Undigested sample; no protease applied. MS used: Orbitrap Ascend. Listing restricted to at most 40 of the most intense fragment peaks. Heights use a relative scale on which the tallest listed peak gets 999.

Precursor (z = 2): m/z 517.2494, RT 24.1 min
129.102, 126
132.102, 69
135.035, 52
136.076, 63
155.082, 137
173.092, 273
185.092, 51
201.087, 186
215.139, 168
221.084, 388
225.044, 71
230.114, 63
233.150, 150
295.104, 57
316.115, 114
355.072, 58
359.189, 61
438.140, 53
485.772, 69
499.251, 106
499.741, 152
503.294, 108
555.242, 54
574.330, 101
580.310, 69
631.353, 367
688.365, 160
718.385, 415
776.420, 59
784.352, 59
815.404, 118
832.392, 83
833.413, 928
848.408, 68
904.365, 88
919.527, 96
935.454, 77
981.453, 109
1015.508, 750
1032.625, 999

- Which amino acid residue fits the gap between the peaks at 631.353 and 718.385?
  Gap 87.032: serine (S), residue mass 87.032.

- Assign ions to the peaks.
  833.413,y9
718.385,y8
631.353,y7
173.092,a2
201.087,b2
815.404,y9-H2O
316.115,b3
503.294,y5
574.330,y6
132.102,y1

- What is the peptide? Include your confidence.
  AEDSGAARGSL
Reliability: 99%

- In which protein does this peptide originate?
  Ubiquitin domain-containing protein UBFD1 (UBFD1, O14562), residues 44 to 54.